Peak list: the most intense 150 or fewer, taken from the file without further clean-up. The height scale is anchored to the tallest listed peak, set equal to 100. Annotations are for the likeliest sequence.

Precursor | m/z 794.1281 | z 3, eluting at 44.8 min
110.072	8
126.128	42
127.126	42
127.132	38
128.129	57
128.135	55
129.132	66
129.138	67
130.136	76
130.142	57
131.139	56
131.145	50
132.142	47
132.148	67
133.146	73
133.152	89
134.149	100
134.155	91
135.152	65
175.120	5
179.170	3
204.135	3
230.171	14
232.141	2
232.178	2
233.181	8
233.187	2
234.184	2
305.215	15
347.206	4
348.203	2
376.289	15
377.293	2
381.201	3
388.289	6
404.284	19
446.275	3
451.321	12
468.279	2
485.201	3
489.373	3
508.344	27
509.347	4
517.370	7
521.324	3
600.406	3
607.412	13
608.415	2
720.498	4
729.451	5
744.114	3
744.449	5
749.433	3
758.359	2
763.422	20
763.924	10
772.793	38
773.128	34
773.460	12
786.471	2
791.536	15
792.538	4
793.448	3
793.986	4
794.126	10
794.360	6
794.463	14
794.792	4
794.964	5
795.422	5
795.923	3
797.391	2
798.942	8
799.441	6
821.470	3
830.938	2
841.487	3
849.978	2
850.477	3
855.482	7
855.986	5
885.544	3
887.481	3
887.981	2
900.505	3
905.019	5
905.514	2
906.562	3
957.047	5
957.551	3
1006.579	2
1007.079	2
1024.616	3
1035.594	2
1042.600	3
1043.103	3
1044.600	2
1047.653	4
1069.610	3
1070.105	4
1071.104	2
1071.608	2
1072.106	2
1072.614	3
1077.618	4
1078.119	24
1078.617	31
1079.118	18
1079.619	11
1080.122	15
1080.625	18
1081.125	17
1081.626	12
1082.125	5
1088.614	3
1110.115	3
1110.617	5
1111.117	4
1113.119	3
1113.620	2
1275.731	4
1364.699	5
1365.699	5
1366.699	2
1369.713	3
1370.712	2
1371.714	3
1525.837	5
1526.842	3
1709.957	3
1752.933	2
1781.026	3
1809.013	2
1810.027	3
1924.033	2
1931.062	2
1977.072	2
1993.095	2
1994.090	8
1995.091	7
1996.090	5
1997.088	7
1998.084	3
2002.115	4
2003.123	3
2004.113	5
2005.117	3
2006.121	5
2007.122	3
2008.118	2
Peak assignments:
451.321 y1 +K[TMTpro]
508.344 y2 +G
607.412 y3 +V
720.498 y4 +L
791.536 y5 +A
906.562 y6 +D
1275.731 y10
1977.072 y16
404.284 b1 +[TMTpro]-V
517.370 b2 +L
850.477 b5 +M[Oxidation]EG
830.938 b13^2
887.481 b14^2 +L
849.978 y14-18^2
600.406 b3-64
729.451 b4-64
786.471 b5-64
885.544 b6-64
1088.614 b7-17
1525.837 b12-64
1709.957 b14-64
376.289 a1
489.373 a2
772.793 precursor-64^3
794.126 precursor^3
485.201 int(PSNAD)
305.215 intact tag
126.128 reporter
127.126 reporter
127.132 reporter
128.129 reporter
128.135 reporter
129.132 reporter
129.138 reporter
130.136 reporter
130.142 reporter
131.139 reporter
131.145 reporter
132.142 reporter
132.148 reporter
133.146 reporter
133.152 reporter
134.149 reporter
134.155 reporter
135.152 reporter
377.293 a1 iso1
509.347 y2 iso1
608.415 y3 iso1
773.128 precursor-64^3 iso1
773.460 precursor-64^3 iso2
792.538 y5 iso1
794.463 precursor^3 iso1
794.792 precursor^3 iso2
887.981 b14^2 iso1
1526.842 b12-64 iso1
Suggested sequence: [TMTpro]-VLM[Oxidation]EGVRPSNADALVGK[TMTpro]
Probability: 99%
Mods: a TMTpro tag on the N-terminus, oxidation on M3 and a TMTpro tag on K17
Theoretical neutral mass: 2379.3441 Da
Share of listed intensity explained: 74%
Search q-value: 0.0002
Source protein: Complement C3 (C3, P01027)
Organism: Mus musculus
Stretches of unproven order: M3-G5, V6-R7, P8-A11

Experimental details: Taxon: Mus musculus. Recorded for this sample: run type: fraction series; material: liver; fraction: 48. Cleaved with trypsin. Acquired on Orbitrap Exploris 480 with HCD.